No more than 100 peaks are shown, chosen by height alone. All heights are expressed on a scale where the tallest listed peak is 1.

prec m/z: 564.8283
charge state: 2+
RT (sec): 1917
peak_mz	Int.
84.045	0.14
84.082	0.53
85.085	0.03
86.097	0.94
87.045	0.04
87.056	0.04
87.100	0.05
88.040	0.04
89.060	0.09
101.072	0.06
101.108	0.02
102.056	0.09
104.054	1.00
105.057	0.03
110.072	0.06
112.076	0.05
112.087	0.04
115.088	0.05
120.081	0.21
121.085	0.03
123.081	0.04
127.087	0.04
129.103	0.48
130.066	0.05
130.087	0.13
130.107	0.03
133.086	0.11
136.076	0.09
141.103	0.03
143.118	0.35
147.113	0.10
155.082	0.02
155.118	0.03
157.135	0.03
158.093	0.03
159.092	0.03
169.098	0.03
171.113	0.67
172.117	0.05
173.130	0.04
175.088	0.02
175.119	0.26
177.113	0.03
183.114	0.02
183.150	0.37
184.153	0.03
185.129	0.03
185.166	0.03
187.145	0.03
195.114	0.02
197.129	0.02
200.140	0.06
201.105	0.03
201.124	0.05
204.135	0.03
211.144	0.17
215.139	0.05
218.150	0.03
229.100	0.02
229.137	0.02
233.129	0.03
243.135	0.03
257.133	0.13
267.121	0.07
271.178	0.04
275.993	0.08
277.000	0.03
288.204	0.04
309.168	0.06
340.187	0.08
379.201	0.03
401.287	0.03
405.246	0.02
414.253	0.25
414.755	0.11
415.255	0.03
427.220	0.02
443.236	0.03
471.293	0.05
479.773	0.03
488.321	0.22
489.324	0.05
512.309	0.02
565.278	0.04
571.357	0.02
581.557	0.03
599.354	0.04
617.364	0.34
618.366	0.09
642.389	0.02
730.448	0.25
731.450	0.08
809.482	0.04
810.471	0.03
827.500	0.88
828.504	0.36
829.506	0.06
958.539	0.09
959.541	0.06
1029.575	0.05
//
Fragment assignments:
mz,ion
175.12,y1 +R
288.20,y2 +L
401.29,y3 +L
488.32,y4 +S
617.36,y5 +E
730.45,y6 +L
827.50,y7 +P
414.25,y7 2+
958.54,y8 +M
479.77,y8 2+
1029.58,y9 +A
171.11,b2 +VA
158.09,y1-NH3
271.18,y2-NH3
471.29,y4-NH3
599.35,y5-H2O
809.48,y7-H2O
810.47,y7-NH3
405.25,y7-H2O 2+
143.12,a2
173.13,internal-SL-CO
183.11,internal-SL-H2O
183.15,internal-PL-CO
201.11,internal-MP-CO
201.12,internal-SL
211.14,internal-PL
215.14,internal-LE-CO
229.10,internal-MP
243.14,internal-LE
340.19,internal-PLE
427.22,internal-PLES
84.05,immonium E-H2O
86.10,immonium L/I
102.06,immonium E
104.05,immonium M
112.09,immonium R-NH3
87.10,immonium L/I M+1
105.06,immonium M M+1
172.12,b2 M+1
184.15,internal-PL-CO M+1
414.76,y7 2+ M+1
415.26,y7 2+ M+2
489.32,y4 M+1
618.37,y5 M+1
731.45,y6 M+1
828.50,y7 M+1
829.51,y7 M+2
959.54,y8 M+1
Possible peptides:
- VAMPLESLLR (99%)
Formula: C50H89N13O14S; Error: +4.2 ppm; Explained intensity: 70%; Bonds covered: 9 of 9; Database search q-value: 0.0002; Source protein: Uncharacterized protein (NITMOv2_1149, A0A0K2G9G4); Protein's organism: Nitrospira moscoviensis; Measured neutral mass: 1127.642 Da; Stretches of unproven order: none

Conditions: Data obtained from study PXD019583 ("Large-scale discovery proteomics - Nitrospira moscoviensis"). The sample analysed here came from Nitrospira moscoviensis. The proteins were cleaved with trypsin. Instrument | Q Exactive.